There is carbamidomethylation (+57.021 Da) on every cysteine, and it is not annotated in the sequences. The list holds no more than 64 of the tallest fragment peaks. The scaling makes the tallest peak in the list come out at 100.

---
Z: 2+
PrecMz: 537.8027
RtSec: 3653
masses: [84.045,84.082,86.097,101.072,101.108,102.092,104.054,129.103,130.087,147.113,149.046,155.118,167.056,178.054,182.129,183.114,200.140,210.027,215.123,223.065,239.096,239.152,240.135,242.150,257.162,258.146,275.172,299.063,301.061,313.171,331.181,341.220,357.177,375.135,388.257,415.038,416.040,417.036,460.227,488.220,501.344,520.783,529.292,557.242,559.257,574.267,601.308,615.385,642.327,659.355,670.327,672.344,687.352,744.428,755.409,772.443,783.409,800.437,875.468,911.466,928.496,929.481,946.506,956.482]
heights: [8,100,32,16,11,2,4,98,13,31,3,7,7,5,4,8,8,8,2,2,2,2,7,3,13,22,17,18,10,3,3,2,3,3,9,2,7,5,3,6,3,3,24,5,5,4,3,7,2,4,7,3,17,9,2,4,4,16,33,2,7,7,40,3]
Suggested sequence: KAMENLLQK
Reliability: 0.99
Modified residues: none
Elemental formula: C46H83N13O14S
Monoisotopic mass: 1073.5903 Da
Error: +0.5 ppm
Backbone bonds with an ion: 8 of 8
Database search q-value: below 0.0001
Observed mass: 1073.591 Da
Stretches of unproven order: none
Assigned peaks: y1 = 147.113, y2 = 275.172, y3 = 388.257, y4 = 501.344, y5 = 615.385, y6 = 744.428, y7 = 875.468, y8 = 946.506, b2 = 200.140, b3 = 331.181, b4 = 460.227, b5 = 574.267, b6 = 687.352, b7 = 800.437, b8 = 928.496, y1-H2O = 129.103, y1-NH3 = 130.087, y2-H2O = 257.162, y2-NH3 = 258.146, y8-NH3 = 929.481, b2-H2O = 182.129, b2-NH3 = 183.114, b3-H2O = 313.171, b5-NH3 = 557.242, b6-NH3 = 670.327, b7-NH3 = 783.409, b8-NH3 = 911.466, a1 = 101.108, a6 = 659.355, a7 = 772.443, parent-NH3++ = 529.292, int. LQ = 242.150, int. NLL = 341.220, int. ENL = 357.177, int. MEN = 375.135, int. MENL = 488.220, immonium E-H2O = 84.045, immonium K-NH3 = 84.082, immonium L/I = 86.097, immonium Q = 101.072, immonium M = 104.054

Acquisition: Proteolysis was carried out with trypsin. Measured on Q Exactive.